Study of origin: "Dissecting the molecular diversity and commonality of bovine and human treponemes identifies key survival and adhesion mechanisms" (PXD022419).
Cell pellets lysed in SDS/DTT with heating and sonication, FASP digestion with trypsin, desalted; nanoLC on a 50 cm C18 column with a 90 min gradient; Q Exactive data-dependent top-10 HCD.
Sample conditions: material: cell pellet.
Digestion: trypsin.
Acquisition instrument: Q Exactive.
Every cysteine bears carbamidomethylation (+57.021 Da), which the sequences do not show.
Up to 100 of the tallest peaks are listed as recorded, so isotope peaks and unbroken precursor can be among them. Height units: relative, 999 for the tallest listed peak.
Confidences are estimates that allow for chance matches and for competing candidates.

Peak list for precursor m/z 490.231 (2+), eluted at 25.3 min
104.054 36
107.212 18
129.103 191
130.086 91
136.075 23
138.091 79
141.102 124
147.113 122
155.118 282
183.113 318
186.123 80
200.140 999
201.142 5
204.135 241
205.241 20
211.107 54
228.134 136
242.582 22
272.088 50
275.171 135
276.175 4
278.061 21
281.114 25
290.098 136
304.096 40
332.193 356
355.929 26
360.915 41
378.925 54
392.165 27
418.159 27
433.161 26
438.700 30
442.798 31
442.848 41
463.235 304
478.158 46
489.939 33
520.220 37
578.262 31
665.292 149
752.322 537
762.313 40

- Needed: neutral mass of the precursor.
  (m/z − 1.00728) × 2 = 978.447 Da.

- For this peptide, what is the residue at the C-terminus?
  Lysine, symbol K.

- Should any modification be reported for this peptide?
  No modification to report.

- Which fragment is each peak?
  y1 = 147.113; y2 = 204.135; y3 = 275.171; y4 = 332.193; y5 = 463.235; y6 = 578.262; y7 = 665.292; y8 = 752.322; b2 = 228.134; y1-H2O = 129.103; y1-NH3 = 130.086; y2-H2O = 186.123; b2-NH3 = 211.107; a2 = 200.140; internal-SSD-H2O = 272.088; internal-SSD = 290.098; internal-DMG = 304.096; imm. M = 104.054; a2 M+1 = 201.142; y3 M+1 = 276.175

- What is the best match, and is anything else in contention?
  NLSSDMGAGK
Conf.: very high
Also possible: none in contention